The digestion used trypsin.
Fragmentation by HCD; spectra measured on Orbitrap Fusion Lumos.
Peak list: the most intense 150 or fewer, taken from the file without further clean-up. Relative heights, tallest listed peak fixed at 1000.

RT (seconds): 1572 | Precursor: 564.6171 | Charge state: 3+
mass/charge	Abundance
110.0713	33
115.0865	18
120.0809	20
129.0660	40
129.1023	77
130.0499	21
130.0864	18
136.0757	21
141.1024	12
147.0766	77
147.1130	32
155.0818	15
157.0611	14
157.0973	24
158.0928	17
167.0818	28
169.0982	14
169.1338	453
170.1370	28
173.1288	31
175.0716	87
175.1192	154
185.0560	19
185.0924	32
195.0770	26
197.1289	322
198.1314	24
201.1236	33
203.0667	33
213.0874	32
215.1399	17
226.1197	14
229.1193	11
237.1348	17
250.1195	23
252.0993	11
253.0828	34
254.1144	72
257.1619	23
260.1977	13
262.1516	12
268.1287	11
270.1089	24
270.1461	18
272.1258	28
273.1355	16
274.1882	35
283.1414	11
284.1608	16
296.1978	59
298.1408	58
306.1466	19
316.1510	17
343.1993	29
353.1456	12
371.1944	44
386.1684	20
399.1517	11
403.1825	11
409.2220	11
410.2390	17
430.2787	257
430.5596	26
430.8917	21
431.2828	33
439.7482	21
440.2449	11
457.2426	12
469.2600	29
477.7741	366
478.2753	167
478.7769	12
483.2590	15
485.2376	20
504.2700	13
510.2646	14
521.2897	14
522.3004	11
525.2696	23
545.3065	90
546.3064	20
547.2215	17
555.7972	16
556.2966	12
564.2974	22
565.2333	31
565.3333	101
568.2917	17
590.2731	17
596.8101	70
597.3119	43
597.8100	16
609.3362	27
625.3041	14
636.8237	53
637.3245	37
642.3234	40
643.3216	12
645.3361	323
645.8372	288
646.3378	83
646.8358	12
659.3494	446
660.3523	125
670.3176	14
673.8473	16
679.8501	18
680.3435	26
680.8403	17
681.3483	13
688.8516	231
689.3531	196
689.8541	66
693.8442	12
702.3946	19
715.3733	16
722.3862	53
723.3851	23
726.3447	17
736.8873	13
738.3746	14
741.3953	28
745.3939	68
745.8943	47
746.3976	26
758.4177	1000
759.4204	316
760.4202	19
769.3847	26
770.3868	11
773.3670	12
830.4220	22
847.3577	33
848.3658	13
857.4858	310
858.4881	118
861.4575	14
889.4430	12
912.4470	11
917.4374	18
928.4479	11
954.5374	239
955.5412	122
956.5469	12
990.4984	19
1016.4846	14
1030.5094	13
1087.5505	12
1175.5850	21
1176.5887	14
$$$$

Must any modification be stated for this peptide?
Modifications to report: none.

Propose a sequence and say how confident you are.
DSLSPGQERPYSTVR
Confidence in the match: 99%

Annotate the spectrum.
175.1192,y(1)+
274.1882,y(2)+
722.3862,y(6)+
439.7482,y(7)++
504.2700,y(8)++
596.8101,y(10)++
645.3361,y(11)++
688.8516,y(12)++
745.3939,y(13)++
203.0667,b(2)+
316.1510,b(3)+
403.1825,b(4)+
158.0928,y(1)-NH3+
257.1619,y(2)-NH3+
861.4575,y(7)-NH3+
990.4984,y(8)-NH3+
1175.5850,y(10)-NH3+
636.8237,y(11)-NH3++
679.8501,y(12)-H2O++
680.3435,y(12)-NH3++
736.8873,y(13)-NH3++
185.0560,b(2)-H2O+
298.1408,b(3)-H2O+
175.0716,a(2)+
283.1414,internal-PGQ
136.0757,imm. Y
597.3119,y(10)++ isotope
597.8100,y(10)++ 2nd isotope
637.3245,y(11)-NH3++ isotope
645.8372,y(11)++ isotope
646.3378,y(11)++ 2nd isotope
646.8358,y(11)++ 3rd isotope
680.8403,y(12)-NH3++ isotope
681.3483,y(12)-NH3++ 2nd isotope
689.3531,y(12)++ isotope
689.8541,y(12)++ 2nd isotope
723.3851,y(6)+ isotope
745.8943,y(13)++ isotope
746.3976,y(13)++ 2nd isotope
1176.5887,y(10)-NH3+ isotope

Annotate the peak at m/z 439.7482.
Assignment for m/z 439.7482: y(7)++, i.e. the last 7 residues (RPYSTVR), charge 2+.

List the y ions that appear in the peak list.
y1, y2, y6, y7, y8, y10, y11, y12 and y13.